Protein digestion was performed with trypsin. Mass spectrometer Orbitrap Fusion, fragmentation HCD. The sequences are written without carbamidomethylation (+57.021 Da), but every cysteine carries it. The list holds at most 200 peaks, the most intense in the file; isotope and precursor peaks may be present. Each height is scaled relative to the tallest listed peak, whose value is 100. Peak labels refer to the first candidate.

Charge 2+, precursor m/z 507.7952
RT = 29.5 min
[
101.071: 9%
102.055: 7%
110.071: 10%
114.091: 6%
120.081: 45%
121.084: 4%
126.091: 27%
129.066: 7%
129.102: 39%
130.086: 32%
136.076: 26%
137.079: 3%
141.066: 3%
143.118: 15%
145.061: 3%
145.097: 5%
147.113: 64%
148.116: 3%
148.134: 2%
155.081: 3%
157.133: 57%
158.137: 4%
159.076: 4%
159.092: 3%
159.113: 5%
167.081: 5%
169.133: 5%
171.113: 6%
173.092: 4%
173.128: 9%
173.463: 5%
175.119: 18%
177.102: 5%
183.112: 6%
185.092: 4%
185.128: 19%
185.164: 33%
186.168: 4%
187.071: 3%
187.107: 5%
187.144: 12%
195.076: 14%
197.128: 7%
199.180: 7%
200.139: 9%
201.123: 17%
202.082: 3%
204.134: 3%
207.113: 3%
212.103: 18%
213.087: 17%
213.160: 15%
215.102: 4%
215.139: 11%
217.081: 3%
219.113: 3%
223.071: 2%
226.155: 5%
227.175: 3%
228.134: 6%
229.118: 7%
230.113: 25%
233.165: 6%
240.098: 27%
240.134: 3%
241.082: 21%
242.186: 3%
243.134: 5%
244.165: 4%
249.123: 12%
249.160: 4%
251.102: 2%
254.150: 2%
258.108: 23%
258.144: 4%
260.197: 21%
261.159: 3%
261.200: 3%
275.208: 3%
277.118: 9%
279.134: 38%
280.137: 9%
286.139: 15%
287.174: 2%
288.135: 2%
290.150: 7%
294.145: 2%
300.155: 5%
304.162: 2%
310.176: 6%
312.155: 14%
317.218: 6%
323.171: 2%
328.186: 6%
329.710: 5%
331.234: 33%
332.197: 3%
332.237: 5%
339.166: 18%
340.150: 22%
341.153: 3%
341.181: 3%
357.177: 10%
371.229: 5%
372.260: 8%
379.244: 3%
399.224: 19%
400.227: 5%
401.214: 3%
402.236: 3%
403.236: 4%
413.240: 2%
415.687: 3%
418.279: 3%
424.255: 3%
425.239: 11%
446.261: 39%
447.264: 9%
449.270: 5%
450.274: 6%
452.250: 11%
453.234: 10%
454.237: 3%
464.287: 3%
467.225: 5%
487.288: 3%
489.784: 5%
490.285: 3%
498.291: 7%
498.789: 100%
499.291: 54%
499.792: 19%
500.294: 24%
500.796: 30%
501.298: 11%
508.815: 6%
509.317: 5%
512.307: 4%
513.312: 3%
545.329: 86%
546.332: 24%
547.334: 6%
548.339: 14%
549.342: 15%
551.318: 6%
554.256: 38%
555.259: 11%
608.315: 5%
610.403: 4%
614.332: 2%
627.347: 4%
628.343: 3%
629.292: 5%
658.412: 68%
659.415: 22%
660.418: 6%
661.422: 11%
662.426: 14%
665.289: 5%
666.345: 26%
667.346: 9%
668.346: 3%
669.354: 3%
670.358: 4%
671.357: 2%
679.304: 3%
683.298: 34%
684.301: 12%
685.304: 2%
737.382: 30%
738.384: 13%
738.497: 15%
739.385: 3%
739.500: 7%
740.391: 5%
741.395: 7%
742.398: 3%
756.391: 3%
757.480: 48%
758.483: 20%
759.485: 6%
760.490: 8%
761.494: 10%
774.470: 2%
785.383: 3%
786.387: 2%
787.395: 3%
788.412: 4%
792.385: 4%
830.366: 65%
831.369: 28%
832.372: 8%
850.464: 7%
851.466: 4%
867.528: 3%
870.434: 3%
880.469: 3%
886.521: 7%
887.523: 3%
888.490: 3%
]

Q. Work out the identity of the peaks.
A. 147.113 y1, 260.197 y2, 331.234 y3, 446.261 y4, 545.329 y5, 658.412 y6, 329.710 y6++, 757.480 y7, 379.244 y7++, 886.521 y8, 258.108 b2, 357.177 b3, 129.102 y1-H2O, 130.086 y1-NH3, 242.186 y2-H2O, 240.098 b2-H2O, 241.082 b2-NH3, 339.166 b3-H2O, 340.150 b3-NH3, 452.250 b4-H2O, 453.234 b4-NH3, 551.318 b5-H2O, 666.345 b6-H2O, 737.382 b7-H2O, 850.464 b8-H2O, 101.071 a1, 230.113 a2, 498.789 p-H2O++, 157.133 internal-AI-CO, 159.076 internal-DA-CO, 185.128 internal-AI, 185.164 internal-VI-CO, 187.071 internal-DA, 187.107 internal-VD-CO, 201.123 internal-EV-CO, 213.160 internal-VI, 215.102 internal-VD, 229.118 internal-EV, 286.139 internal-VDA, 300.155 internal-DAI, 328.186 internal-IVD, 399.224 internal-IVDA, 102.055 imm. E, 148.116 y1 iso1, 158.137 internal-AI-CO iso1, 186.168 internal-VI-CO iso1, 261.200 y2 iso1, 332.237 y3 iso1, 341.153 b3-NH3 iso1, 400.227 internal-IVDA iso1, 447.264 y4 iso1, 454.237 b4-NH3 iso1, 499.291 p-H2O++ iso1, 499.792 p-H2O++ iso2, 546.332 y5 iso1, 547.334 y5 iso2, 659.415 y6 iso1, 660.418 y6 iso2, 667.346 b6-H2O iso1, 668.346 b6-H2O iso2, 738.384 b7-H2O iso1, 739.385 b7-H2O iso2, 758.483 y7 iso1, 759.485 y7 iso2, 851.466 b8-H2O iso1, 887.523 y8 iso1

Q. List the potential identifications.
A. QEVIVDAIK 0.99

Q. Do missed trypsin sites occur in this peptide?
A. No, none.

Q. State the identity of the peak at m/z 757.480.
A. It is y7 at m/z 757.480: the last 7 residues (VIVDAIK), charge 1+.

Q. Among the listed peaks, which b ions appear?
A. b2 and b3.